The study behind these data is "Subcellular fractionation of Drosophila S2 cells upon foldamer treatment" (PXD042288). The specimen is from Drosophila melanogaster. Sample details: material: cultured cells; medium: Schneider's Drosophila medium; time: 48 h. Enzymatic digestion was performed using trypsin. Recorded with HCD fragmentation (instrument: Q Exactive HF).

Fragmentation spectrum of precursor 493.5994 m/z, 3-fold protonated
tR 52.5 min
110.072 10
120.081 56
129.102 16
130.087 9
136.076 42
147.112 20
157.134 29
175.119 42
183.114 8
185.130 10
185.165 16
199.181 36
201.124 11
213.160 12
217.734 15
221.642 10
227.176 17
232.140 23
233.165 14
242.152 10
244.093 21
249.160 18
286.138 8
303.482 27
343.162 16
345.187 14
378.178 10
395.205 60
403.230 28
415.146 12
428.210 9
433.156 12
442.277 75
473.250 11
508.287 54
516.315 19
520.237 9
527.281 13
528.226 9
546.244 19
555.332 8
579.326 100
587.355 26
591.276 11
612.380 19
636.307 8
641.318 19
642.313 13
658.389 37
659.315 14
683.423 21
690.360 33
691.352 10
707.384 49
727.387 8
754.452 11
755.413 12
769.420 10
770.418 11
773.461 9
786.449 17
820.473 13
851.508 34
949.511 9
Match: LLSDTEIQAIYGR
How sure: very high
Mods: none; Calculated monoisotopic mass: 1477.7777 Da; Mass error: -0.9 ppm; Taxon: Drosophila melanogaster
Explained peaks: 175.12 (y1 +R); 232.14 (y2 +G); 395.21 (y3 +Y); 508.29 (y4 +I); 579.33 (y5 +A); 707.38 (y6 +Q); 820.47 (y7 +I); 949.51 (y8 +E); 227.18 (b2 +LL); 378.18 (y3-NH3); 690.36 (y6-NH3); 641.32 (b6-H2O); 199.18 (a2); 433.16 (internal SDTE); 136.08 (imm Y)